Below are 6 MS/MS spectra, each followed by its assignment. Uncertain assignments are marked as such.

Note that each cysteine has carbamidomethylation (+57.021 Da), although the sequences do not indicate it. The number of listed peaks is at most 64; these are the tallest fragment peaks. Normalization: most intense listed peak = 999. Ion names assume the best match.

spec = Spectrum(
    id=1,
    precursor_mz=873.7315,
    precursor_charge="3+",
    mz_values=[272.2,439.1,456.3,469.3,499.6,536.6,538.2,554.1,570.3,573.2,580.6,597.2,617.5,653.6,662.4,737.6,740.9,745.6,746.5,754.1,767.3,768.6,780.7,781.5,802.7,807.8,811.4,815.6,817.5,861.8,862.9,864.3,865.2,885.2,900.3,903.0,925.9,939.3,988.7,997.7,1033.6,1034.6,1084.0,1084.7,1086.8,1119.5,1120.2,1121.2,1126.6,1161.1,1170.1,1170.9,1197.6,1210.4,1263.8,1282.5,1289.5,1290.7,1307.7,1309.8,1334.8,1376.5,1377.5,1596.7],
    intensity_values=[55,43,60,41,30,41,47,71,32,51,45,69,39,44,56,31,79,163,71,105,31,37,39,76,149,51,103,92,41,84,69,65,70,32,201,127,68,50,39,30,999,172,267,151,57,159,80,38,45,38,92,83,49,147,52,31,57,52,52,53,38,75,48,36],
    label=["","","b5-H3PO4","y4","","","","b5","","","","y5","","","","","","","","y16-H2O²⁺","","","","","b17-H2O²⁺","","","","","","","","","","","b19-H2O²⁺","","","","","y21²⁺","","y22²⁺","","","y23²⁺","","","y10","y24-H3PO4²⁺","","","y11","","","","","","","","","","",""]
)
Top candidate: TVT[Phospho]ATPEDAEAAAGGAEAEAEQPKPK - 45%; or T[Phospho]VTATPEDAEAAAGGAEAEAEQPKPK - 40%; or something else - 15%
Localization is not certain.

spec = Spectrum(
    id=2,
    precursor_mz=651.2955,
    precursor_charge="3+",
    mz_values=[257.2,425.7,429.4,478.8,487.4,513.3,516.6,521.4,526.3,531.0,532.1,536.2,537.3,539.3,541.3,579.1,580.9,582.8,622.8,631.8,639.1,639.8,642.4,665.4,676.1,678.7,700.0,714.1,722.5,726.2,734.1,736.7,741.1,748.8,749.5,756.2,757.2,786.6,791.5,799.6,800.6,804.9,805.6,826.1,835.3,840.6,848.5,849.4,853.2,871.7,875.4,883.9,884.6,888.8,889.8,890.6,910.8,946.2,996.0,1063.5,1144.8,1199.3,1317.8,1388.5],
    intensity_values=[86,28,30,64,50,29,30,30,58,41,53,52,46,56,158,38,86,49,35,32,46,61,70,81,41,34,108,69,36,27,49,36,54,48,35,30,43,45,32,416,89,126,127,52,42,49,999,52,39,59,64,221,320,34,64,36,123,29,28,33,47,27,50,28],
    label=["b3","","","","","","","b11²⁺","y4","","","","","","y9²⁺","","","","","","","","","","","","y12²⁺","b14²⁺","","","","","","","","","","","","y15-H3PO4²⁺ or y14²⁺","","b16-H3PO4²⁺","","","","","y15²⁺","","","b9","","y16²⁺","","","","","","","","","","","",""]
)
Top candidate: NAAPSIGLFGLGT[Phospho]M[Oxidation]S[Phospho]IAR - 75%; or NAAPS[Phospho]IGLFGLGTM[Oxidation]S[Phospho]IAR - 15%
Localization is not certain.

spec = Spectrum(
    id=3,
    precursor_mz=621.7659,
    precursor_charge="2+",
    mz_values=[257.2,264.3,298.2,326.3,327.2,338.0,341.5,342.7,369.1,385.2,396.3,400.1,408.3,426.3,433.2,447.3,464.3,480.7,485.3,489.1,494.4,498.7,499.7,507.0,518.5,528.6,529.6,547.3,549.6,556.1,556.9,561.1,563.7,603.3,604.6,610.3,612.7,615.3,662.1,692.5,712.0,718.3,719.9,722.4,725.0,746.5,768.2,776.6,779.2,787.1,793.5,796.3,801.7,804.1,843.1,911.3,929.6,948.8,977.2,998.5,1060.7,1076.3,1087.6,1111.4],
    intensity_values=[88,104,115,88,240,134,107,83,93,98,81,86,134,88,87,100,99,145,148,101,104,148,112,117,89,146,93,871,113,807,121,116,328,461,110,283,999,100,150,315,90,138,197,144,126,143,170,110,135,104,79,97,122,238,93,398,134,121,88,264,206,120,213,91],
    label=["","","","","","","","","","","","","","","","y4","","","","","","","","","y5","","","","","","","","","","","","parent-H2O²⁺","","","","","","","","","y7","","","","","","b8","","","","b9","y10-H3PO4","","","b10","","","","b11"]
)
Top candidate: QSGS[Phospho]GDIADSLL - 55%; or QS[Phospho]GSGDIADSLL - 45%
Localization is not certain.

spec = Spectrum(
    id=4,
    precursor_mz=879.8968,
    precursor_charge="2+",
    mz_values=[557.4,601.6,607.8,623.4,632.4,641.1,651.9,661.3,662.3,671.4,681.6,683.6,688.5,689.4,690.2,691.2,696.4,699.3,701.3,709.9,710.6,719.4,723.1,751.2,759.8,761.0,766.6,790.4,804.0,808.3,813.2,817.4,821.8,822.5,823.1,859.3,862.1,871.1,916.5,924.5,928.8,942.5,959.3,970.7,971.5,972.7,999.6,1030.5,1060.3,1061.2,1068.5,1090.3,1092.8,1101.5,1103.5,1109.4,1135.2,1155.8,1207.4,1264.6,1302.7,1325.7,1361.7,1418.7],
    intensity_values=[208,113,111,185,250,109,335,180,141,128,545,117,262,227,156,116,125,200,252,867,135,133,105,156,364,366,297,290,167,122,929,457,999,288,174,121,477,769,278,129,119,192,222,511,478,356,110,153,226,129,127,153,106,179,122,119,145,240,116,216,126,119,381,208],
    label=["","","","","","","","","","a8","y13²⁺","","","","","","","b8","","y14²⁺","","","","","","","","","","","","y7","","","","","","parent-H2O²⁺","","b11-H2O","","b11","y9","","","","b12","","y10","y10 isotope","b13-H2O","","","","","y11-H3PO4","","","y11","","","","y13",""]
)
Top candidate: AGVLGPGFTAAGSSS[Phospho]M[Oxidation]PR - 55%; or AGVLGPGFTAAGSS[Phospho]SM[Oxidation]PR - 30%; or AGVLGPGFTAAGS[Phospho]SSM[Oxidation]PR - 10%
Localization is not certain.

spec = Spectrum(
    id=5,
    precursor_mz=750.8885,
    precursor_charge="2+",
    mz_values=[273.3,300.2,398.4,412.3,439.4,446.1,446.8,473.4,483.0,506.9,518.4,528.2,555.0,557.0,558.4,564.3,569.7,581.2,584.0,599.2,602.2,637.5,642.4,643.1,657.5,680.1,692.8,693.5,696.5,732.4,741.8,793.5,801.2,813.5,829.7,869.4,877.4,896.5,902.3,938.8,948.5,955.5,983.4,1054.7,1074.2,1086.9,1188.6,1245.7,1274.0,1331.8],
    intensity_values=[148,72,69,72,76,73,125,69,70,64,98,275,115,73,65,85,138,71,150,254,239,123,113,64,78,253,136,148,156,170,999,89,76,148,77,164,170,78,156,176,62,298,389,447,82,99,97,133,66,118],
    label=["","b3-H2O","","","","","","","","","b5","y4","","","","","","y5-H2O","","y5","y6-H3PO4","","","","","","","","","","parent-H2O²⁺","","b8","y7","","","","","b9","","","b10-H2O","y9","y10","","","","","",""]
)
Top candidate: FGLEAGLLTALTS[Phospho]K - 65%; or FGLEAGLLTALT[Phospho]SK - 30%
Localization is not certain.

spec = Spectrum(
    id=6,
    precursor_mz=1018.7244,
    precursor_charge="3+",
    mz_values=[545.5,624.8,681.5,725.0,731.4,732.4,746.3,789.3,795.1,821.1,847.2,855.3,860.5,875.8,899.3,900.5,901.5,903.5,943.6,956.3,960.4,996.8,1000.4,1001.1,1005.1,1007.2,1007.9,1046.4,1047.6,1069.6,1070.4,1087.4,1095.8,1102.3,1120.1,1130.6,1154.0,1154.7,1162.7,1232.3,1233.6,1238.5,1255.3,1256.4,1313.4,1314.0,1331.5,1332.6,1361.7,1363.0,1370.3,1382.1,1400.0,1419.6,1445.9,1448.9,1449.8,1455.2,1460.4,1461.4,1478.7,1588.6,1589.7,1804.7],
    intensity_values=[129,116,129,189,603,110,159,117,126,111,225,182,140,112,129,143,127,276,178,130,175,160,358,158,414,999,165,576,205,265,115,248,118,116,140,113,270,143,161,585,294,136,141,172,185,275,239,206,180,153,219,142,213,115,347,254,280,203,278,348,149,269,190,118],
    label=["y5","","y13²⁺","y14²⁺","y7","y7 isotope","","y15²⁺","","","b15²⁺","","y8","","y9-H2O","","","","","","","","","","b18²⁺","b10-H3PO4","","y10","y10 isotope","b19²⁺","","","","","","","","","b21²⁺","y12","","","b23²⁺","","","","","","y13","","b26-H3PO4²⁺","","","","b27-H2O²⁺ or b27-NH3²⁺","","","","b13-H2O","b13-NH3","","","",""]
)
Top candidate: EQNGGEHS[Phospho]GEDEEQSEGEEGEGEDVLAK - 90%
Mass error: -0.6 ppm | Matched intensity: 46% | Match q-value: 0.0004

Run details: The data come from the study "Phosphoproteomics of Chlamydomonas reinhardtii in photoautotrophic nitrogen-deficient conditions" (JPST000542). The study asks which phosphorylation events depend on the kinase TAR1 in Chlamydomonas reinhardtii under photoautotrophic nitrogen-deficient conditions with air containing 5% CO2. Wild type, the tar1-1 mutant and a third line (C1, probably a complemented line) were sampled at 0, 0.5 and 6 h, with four replicates each, for phosphoproteomics. Phosphopeptide-enriched digests of Chlamydomonas cells analysed by LC-MS/MS on an LTQ Orbitrap. The proteins had been digested by trypsin. The spectra were recorded on LTQ Orbitrap. Low-resolution MS/MS; allow 0.5 m/z on fragment masses.